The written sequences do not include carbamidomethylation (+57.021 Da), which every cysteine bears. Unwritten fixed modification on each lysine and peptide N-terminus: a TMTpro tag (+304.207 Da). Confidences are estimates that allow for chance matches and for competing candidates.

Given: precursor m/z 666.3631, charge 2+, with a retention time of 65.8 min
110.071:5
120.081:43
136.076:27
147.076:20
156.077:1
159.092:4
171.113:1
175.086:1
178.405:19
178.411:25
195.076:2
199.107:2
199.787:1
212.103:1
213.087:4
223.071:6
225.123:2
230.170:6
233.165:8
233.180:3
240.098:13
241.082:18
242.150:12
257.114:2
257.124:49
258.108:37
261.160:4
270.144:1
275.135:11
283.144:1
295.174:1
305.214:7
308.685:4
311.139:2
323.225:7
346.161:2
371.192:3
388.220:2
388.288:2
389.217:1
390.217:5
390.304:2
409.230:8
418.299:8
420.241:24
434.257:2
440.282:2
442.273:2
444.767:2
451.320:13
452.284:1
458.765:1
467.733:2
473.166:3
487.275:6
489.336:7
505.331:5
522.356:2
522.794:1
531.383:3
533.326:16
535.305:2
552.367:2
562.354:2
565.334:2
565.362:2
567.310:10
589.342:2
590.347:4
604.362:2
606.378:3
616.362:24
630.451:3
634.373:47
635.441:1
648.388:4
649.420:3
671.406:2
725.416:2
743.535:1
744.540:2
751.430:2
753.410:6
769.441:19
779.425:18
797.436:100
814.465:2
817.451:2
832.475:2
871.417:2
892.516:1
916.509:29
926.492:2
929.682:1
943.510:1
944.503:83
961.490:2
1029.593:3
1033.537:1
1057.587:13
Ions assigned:
797.436	b4
944.503	b5
257.124	y2-H2O
634.373	b3
120.081	Imm-F
258.108	y2-NH3
916.509	a5
136.076	Imm-Y
420.241	b1
616.362	b3-H2O
147.076	y1
769.441	a4
779.425	b4-H2O
533.326	b2
1057.587	b6
242.150	internal IQ
275.135	y2
233.165	internal FI-CO
305.214	whole tag
505.331	a2
261.160	internal FI
1029.593	a6
606.378	a3
371.192	y3-NH3
926.492	b5-H2O
311.139	internal YF
388.220	y3
283.144	internal YF-CO
389.217	internal FIQ
Best match: DITYFIQQ (0.99)
Modifications: only the fixed ones
Monoisotopic mass: 1330.7094 Da
Precursor error: +1.7 ppm
Bond coverage: 7 of 7
Termini: one end was not made by the enzyme

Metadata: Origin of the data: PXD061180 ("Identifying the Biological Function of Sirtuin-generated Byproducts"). The sample under study is from Homo sapiens. Sample details: strain: HCT116; material: cell lysate; extract: soluble fraction after 48-58 °C heat gradient; multiplexed treatments: water control, O-acetyl-ADP-ribose, ADP-ribose, nicotinamide, NAD, AMP (1 mM each). Enzymatic digestion was performed using trypsin. The peptide ions were fragmented by HCD; the mass spectrometer was Orbitrap Fusion Lumos.